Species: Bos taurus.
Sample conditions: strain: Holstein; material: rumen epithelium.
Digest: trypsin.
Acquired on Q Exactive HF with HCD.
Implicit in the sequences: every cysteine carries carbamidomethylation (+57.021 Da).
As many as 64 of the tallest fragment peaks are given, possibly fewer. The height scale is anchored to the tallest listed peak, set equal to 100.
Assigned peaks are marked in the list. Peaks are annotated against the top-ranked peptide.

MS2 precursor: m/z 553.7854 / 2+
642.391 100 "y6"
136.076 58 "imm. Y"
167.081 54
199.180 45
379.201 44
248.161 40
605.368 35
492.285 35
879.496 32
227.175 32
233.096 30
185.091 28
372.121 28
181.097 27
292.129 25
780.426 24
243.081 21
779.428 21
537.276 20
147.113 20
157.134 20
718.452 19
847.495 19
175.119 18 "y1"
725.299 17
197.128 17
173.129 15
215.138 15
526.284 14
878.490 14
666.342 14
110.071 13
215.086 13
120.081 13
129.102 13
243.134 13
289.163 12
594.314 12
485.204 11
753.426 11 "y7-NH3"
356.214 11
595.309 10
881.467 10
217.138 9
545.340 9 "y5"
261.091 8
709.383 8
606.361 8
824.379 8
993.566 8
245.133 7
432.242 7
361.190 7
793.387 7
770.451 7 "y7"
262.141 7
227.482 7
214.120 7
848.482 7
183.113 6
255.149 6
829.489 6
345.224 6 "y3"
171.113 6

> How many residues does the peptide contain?
9 residues long.

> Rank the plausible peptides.
1) (+42.01)-MYQPSILGR 0.99

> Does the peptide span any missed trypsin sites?
No site was missed.

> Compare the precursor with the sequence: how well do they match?
m/z calculated: 553.7868. Resulting error: -2.5 ppm.

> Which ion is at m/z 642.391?
The ion y6 gives the peak at m/z 642.391; it corresponds to the last 6 residues (PSILGR), charge 1+.